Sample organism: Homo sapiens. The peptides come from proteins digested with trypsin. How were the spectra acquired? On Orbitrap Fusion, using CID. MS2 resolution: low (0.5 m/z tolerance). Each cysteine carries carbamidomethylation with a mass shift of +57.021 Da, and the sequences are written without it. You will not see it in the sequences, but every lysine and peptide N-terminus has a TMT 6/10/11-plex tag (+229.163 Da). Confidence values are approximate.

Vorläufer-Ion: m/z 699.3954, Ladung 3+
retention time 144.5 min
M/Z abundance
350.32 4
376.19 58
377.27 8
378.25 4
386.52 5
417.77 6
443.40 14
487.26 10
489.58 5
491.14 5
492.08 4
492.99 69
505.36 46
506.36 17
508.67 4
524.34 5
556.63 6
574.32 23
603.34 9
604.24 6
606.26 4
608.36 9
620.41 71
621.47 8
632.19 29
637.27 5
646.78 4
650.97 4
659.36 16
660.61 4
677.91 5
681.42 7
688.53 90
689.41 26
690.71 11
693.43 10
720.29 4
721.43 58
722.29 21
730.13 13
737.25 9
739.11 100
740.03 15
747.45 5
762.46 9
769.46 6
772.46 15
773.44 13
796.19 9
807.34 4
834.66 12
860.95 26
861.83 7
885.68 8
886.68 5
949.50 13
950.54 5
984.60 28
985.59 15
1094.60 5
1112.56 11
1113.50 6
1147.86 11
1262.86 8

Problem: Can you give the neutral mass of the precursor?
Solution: 2095.164 Da, found by subtracting 1.00728 from the m/z and multiplying the difference by 3.

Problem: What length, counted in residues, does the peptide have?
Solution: It has 15 residues.

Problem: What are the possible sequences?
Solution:
#1 GAMGIILVYDITDEK [99%]

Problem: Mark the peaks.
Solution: 376.19 = y1, 377.27 = y1 iso1, 417.77 = y5++, 443.40 = b7++, 487.26 = y2-H2O, 492.99 = b8++, 505.36 = y2, 506.36 = y2 iso1, 574.32 = b9++, 603.34 = y3-NH3, 606.26 = y8++, 620.41 = y3, 621.47 = y3 iso1, 632.19 = b10++, 659.36 = b5, 688.53 = b11++, 693.43 = prec-H2O+++, 721.43 = y4, 722.29 = y4 iso1, 730.13 = b12-H2O++, 739.11 = b12++, 772.46 = b6, 860.95 = b14++ or y13-H2O++, 885.68 = b7, 886.68 = b7 iso1, 949.50 = y6, 950.54 = y6 iso1, 984.60 = b8, 985.59 = b8 iso1, 1094.60 = y7-H2O, 1112.56 = y7, 1113.50 = y7 iso1

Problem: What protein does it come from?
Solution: Ras-related protein Rab-13 (RAB13, P51153), residues 80 to 94.

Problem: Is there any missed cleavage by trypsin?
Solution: Missed cleavages: none.